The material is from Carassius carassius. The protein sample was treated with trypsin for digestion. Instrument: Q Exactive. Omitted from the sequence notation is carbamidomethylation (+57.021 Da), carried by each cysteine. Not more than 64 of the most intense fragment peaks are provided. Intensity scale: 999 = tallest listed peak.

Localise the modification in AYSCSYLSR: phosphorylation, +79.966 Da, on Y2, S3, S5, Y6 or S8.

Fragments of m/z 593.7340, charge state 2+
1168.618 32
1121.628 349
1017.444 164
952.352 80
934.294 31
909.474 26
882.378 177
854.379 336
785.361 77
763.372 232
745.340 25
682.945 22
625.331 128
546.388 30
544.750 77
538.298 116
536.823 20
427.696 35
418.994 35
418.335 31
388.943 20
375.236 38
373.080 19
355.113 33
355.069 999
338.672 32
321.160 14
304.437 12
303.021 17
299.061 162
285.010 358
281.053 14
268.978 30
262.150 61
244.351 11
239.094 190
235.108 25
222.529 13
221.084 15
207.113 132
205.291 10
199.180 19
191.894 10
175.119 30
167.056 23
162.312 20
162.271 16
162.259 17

It is S3, and not Y2, that fits b2 at 235.108 and y7 at 952.352. Putting the modification on S3 matches y5 at 625.331 and y6 at 785.361; putting it on S5 does not. A modification at S3 accounts for y4 at 538.298, y5 at 625.331 and y6 at 785.361, whereas one at Y6 does not. The modification resides on S3; written in full, AYS(+79.97)CSYLSR.

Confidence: 99%
Fragment matches: y1 at 175.119, y2 at 262.150, y3 at 375.236, y4 at 538.298, y5 at 625.331, y6 at 785.361, y7 at 952.352, b2 at 235.108, y7-H3PO4 at 854.379, y7-H3PO4²⁺ at 427.696, y8-H3PO4 at 1017.444, a2 at 207.113, parent-H3PO4²⁺ at 544.750